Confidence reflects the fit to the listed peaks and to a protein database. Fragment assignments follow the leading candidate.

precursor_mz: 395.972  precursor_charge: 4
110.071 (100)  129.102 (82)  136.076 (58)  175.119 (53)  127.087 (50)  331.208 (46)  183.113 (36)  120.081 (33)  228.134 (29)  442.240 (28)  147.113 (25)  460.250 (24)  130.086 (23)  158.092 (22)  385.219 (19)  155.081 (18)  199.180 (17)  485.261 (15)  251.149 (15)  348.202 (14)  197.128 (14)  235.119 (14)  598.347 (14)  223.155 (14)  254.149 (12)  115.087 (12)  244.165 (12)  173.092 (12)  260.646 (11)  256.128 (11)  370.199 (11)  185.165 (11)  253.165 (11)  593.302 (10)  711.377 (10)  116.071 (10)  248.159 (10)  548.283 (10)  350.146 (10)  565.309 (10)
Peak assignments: 110.07 (imm H); 175.12 (y(1)); 331.21 (y(3)); 442.24 (y(4)-H2O); 460.25 (y(4)); 158.09 (y(1)-NH3); 485.26 (int(PIHH)); 348.20 (int(PIH)); 598.35 (int(PIHHI)); 256.13 (b(2)-NH3); 370.20 (b(6)-H2O²⁺); 711.38 (y(7))
Best candidate: K[Carbamyl]TPIHHIPGPEGVR
P(correct): 20%
Other candidates: [Carbamyl]-KTPIHHIPGPEGVR, 15%
Localization is not certain.
Precursor neutral mass: 1579.859 Da

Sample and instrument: Digest: trypsin. Fragmentation type: HCD.